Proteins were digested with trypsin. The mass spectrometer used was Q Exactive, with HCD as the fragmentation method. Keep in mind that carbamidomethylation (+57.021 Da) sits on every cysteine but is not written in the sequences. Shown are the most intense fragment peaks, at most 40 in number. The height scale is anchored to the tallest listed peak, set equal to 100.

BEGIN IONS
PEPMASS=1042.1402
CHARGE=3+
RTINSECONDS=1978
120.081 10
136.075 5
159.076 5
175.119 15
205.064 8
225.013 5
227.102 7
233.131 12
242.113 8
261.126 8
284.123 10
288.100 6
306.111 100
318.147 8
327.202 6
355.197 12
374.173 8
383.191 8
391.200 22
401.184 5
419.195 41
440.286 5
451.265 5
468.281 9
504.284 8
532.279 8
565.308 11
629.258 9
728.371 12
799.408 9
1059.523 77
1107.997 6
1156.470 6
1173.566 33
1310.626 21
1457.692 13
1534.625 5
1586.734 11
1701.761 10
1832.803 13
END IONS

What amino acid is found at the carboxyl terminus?
Arginine, symbol R.

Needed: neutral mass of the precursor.
Neutral mass = 3 × (m/z − 1.00728) = 3123.399 Da.

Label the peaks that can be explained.
ion	m/z
y1	175.119
y3	451.265
y4	565.308
y5	728.371
y6	799.408
y8	1059.523
y9	1173.566
y10	1310.626
y11	1457.692
y12	1586.734
y13	1701.761
y14	1832.803
y18 2+	1107.997
b2	159.076
b3	306.111
b4	419.195
b5	532.279
b3-CH4SO	242.113
b3-H2O	288.100
b4-CH4SO	355.197
b4-H2O	401.184
b5-CH4SO	468.281
a4	391.200
a5	504.284
internal GM[Oxidation]	205.064
internal PE	227.102
internal M[Oxidation]I-CO	233.131
internal M[Oxidation]I	261.126
internal PEG	284.123
internal GM[Oxidation]I	318.147
internal PEGV	383.191
internal PEGVMD	629.258
imm. F	120.081
imm. Y	136.075

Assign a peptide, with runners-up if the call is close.
TGM[Oxidation]IIFSGSPEGVMDEFHNPYAYNLYR
Reliability: 99%
Runners-up: n/a

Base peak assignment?
m/z 306.111 is identified as b3, representing the first 3 residues (TGM), charge 1+.

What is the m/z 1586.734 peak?
m/z: 1586.734 | Ion: y12 | Description: the last 12 residues (EFHNPYAYNLYR), charge 1+

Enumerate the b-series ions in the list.
b2, b3, b4 and b5.